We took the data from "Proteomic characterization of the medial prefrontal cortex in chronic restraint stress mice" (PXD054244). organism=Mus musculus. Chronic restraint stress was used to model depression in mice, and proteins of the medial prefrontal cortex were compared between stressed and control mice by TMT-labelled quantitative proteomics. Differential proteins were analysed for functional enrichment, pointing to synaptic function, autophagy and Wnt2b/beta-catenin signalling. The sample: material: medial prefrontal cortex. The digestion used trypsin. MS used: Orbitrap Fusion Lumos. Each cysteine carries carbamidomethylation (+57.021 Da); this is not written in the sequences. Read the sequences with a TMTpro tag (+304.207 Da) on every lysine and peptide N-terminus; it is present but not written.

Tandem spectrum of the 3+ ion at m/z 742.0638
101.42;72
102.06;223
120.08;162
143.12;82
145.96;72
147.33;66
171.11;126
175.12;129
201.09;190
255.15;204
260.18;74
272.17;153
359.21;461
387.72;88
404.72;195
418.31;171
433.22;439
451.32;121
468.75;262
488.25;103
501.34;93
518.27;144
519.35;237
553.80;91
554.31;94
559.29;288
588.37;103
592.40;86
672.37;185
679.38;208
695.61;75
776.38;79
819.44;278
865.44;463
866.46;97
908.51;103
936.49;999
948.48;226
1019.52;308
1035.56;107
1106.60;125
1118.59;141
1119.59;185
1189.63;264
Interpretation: LTCEGAVAVAEFIAESPR
Chance of being right: 0.99
Runners-up: n/a
Mods: only the fixed ones; Share of listed intensity explained: 73%; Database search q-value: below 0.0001; Measured neutral mass: 2223.170 Da; Order not fixed by the main ion series: E4-G5
Fragment assignments: 102.06: imm E | 120.08: imm F | 143.12: int. AV-CO | 171.11: int. AV | 175.12: y1 | 201.09: int. AE | 255.15: y2-NH3 | 272.17: y2 | 359.21: y3 | 418.31: b1 | 488.25: y4 | 501.34: b2-H2O | 519.35: b2 | 559.29: y5 | 672.37: y6 | 679.38: b3 | 819.44: y7 | 865.44: b5 | 936.49: b6 | 948.48: y8 | 1019.52: y9 | 1035.56: b7 | 1106.60: b8 | 1118.59: y10 | 1119.59: y10 iso1 | 1189.63: y11